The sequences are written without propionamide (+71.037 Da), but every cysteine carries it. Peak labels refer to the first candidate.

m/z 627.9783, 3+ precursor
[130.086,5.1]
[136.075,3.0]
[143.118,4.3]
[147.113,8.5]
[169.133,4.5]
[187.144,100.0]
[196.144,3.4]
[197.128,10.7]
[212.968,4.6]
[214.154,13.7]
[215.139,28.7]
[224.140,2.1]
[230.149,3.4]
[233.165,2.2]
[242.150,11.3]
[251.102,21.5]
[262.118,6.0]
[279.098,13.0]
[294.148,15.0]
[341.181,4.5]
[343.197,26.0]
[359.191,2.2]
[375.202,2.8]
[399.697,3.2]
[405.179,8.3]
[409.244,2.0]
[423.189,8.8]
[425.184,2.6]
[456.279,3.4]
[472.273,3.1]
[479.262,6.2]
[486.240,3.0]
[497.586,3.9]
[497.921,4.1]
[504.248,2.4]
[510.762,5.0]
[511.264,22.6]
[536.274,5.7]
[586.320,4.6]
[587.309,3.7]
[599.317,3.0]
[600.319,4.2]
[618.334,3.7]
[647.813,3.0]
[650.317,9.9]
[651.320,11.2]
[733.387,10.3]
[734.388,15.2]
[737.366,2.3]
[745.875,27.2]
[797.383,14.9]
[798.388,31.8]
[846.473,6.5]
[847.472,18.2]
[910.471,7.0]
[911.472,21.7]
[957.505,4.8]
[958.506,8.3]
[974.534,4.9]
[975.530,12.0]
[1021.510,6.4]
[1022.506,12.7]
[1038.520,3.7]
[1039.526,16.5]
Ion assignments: 147.113 = y1 +K, 409.244 = y3 +YV, 647.813 = y10++, 745.875 = y12++ +PV, 497.586 = y12+++, 279.098 = b2 +DY, 130.086 = y1-NH3, 737.366 = y12-NH3++, 251.102 = a2, 136.075 = imm. Y, 497.921 = y12+++ isotope
Sequence: DYIPVDQEELRDYVK, probability 0.90
Elemental formula: C84H128N20O29
Theoretical neutral mass: 1880.9156 Da
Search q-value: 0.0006
Measured neutral mass: 1880.913 Da

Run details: Origin (species): Bos taurus. Recorded for this sample: strain: German Holstein; material: kidney cortex and medulla; medium: total mixed ration, 15% crude protein. The protease used was trypsin. MS instrument: Q Exactive HF.